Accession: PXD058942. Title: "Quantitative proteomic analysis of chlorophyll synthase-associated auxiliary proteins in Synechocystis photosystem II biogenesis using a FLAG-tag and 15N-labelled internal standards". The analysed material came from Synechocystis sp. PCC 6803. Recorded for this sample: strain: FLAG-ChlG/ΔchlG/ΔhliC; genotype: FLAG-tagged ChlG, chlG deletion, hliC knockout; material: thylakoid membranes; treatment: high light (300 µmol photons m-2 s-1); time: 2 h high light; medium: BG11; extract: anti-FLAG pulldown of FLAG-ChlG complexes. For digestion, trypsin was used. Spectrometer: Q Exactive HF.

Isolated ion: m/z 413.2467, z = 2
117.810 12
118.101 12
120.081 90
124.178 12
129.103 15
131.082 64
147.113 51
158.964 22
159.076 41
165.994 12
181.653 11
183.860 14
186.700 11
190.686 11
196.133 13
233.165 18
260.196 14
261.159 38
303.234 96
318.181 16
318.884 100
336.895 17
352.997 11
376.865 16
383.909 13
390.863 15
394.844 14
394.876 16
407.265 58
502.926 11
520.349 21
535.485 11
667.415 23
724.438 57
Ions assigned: 147.113 y1, 260.196 y2, 407.265 y3, 520.349 y4, 667.415 y5, 724.438 y6, 159.076 b2, 129.103 y1-18, 131.082 a2, 233.165 internal FL-28, 261.159 internal FL, 318.181 internal GFL, 120.081 immonium F
Peptide call: TGFLFIK, 0.99
Modifications: none; Mass error: -0.9 ppm; Intensity explained: 53%; Bonds covered: 6 of 6; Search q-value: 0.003; Protein's organism: Synechocystis sp.; Measured neutral mass: 824.479 Da; Order taken from the database: none